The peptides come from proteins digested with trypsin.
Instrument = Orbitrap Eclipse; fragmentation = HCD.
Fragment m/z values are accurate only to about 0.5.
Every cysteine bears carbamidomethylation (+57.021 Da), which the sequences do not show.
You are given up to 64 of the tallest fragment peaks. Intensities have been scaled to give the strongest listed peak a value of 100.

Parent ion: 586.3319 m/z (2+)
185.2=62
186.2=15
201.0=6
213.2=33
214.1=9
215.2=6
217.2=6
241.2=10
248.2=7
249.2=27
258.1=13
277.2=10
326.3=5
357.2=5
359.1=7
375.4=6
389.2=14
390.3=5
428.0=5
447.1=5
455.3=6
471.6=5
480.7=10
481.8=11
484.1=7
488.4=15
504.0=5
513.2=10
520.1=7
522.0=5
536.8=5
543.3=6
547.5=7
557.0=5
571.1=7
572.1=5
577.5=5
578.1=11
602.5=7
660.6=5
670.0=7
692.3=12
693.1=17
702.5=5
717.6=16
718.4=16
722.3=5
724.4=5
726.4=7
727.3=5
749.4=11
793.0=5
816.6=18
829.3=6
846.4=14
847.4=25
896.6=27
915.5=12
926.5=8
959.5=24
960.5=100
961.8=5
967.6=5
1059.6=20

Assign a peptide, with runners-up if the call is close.
LVLEDNVLEK (prob. 0.99)

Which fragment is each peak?
  389.2 y3
  488.4 y4
  602.5 y5
  717.6 y6
  846.4 y7
  959.5 y8
  213.2 b2
  326.3 b3
  455.3 b4
  896.6 b8
  258.1 y2-H2O
  185.2 a2
  577.5 parent-H2O^2

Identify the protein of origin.
E3 ubiquitin-protein ligase listerin (Ltn1, Q6A009), residues 1015 to 1024.

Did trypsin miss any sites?
Zero.

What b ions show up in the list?
b2, b3, b4 and b8.

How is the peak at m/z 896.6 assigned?
For m/z 896.6, the assignment is b8: the first 8 residues (LVLEDNVL), charge 1+.